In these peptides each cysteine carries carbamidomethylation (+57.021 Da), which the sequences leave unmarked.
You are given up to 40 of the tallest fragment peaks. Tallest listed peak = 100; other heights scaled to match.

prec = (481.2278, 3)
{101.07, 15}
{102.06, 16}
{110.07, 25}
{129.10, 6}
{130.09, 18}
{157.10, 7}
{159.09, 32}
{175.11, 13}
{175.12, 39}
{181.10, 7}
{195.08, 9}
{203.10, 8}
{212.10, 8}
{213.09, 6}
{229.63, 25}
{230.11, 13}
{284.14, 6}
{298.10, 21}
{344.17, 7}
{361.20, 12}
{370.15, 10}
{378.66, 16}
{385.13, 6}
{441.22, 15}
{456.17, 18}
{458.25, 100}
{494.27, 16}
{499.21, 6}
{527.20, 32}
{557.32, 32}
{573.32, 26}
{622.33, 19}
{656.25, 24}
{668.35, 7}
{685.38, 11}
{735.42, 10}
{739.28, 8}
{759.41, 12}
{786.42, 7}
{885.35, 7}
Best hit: HCSAAETQVPWR - 99%
Formula: C61H92N20O19S; Theoretical neutral mass: 1440.6568 Da; Precursor mass error: +3.3 ppm; Share of listed intensity explained: 74%; Backbone bonds with an ion: 10 of 11; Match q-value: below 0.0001; Measured neutral mass: 1440.662 Da
Fragment matches: 101.07 (imm. Q), 102.06 (imm. E), 110.07 (imm. H), 159.09 (imm. W), 175.12 (y(1)), 212.10 (int(TQ-H2O)), 229.63 (y(3)++), 230.11 (int(TQ)), 284.14 (int(PW)), 298.10 (b(2)), 344.17 (y(2)-NH3), 361.20 (y(2)), 370.15 (b(7)-H2O++), 385.13 (b(3)), 441.22 (y(3)-NH3), 456.17 (b(4)), 458.25 (y(3)), 499.21 (a(5)), 527.20 (b(5)), 557.32 (y(4)), 656.25 (b(6)), 668.35 (y(5)-NH3), 685.38 (y(5)), 739.28 (b(7)-H2O), 786.42 (y(6)), 885.35 (b(8))

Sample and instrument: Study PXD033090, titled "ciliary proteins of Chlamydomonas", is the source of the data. organism=Chlamydomonas reinhardtii. Sample conditions: strain: 21gr (CC-1690, mt+); genotype: wild type; material: cilia. Digestion: trypsin. Fragmentation was carried out by HCD, with Q Exactive HF as the instrument.